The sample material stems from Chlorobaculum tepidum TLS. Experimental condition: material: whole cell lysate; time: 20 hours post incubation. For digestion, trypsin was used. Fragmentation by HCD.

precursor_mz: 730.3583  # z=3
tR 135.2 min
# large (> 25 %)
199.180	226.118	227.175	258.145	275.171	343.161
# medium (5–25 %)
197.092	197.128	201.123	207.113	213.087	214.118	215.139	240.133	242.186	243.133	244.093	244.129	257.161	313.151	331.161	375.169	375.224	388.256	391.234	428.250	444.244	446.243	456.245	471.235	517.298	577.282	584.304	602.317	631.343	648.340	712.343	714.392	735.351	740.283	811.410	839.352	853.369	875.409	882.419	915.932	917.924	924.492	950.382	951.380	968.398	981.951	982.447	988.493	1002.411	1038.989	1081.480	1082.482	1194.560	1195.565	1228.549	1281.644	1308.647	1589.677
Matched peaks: 375.224 [y3] | 577.282 [y5] | 735.351 [y7] | 882.419 [y8] | 981.951 [y18++] | 227.175 [b2] | 1194.560 [b11] | 199.180 [a2] | 313.151 [int SDK-H2O] | 331.161 [int SDK] | 444.244 [int SDKI] | 982.447 [y18++ M+1] | 1195.565 [b11 M+1]
Interpretation: ILETAEDHGIDLFSASDKID [high, 90%]
Mods: none
Precursor mass error: -0.2 ppm
Protein: Cobalt chelatase CbiK, putative (CT0389, Q8KFD8)
Residues: 294-313
Organism: Chlorobaculum tepidum
Order not shown by the fragments: E3-D11, S14-A15, S16-D17, K18-D20